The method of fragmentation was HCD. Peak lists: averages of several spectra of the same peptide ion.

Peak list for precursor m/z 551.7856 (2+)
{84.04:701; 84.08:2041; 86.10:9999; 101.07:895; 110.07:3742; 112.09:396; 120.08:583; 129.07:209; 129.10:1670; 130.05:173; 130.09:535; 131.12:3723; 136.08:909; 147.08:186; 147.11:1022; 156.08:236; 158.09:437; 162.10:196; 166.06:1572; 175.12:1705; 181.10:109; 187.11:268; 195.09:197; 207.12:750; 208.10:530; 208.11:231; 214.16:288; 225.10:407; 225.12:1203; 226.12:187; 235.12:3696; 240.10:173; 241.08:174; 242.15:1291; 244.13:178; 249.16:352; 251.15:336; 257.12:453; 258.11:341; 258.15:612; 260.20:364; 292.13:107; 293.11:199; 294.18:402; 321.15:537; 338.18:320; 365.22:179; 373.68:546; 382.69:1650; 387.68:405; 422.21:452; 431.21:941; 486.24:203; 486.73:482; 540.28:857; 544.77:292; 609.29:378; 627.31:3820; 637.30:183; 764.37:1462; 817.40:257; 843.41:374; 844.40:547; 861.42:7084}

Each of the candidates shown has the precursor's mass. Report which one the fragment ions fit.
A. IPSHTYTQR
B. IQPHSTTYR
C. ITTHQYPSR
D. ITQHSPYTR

The answer is B. The number of matched b and y ions is 1 for A, 9 for B, 1 for C and 1 for D.

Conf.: 0.99
Fragment matches:
y1: 175.12
y2: 338.18
y4: 540.28
y5: 627.31
y6: 764.37
y6^2+: 382.69
y7: 861.42
y7^2+: 431.21
b2: 242.15
y1-17: 158.09
y2-17: 321.15
y3-17: 422.21
y5-18: 609.29
y6-18^2+: 373.68
y7-18: 843.41
y7-17: 844.40
y8-18^2+: 486.24
y8-17^2+: 486.73
b2-17: 225.12
a2: 214.16
int. PH-28: 207.12
int. HS: 225.10
int. QP: 226.12
int. PH: 235.12
immonium Q-17: 84.04
immonium L/I: 86.10
immonium Q: 101.07
immonium H: 110.07
immonium R-17: 112.09
immonium Y: 136.08